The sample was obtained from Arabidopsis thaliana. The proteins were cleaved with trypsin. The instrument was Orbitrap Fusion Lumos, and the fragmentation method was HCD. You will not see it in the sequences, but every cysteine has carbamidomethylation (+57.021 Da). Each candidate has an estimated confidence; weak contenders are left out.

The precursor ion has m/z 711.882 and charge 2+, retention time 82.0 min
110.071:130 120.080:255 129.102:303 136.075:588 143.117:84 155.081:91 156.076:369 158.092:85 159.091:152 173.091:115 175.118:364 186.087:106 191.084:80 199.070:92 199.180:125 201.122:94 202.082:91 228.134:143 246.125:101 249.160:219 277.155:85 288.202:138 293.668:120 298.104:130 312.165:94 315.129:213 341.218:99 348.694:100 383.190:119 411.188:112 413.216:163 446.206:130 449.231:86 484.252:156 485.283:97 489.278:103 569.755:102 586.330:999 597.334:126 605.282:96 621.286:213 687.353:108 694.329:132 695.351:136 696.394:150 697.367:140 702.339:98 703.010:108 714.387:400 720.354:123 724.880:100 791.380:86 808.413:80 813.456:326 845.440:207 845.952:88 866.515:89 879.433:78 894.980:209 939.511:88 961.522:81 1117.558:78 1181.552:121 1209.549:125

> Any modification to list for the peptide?
No modification to report.

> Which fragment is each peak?
y1 (156.076), b3 (315.129), y4 (413.216), y5 (484.252), y7 (696.394), immonium H (110.071), b3-NH3 (298.104), y6 (597.334), b4-NH3 (411.188), b2 (186.087), y10-H2O++ (489.278), y3 (312.165), y9 (866.515), b9 (939.511), a2 (158.092), b8-H2O (808.413)

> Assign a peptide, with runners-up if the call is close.
QGEIEAVVIATGVH, 0.85 / QGELEAVVIATGVH, 0.10
These differ only by I and L, which have the same mass.

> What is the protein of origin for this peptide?
ATPase 2, plasma membrane-type (AHA2, P19456), residues 204 to 217 (not unique: other genes encoding it, 27).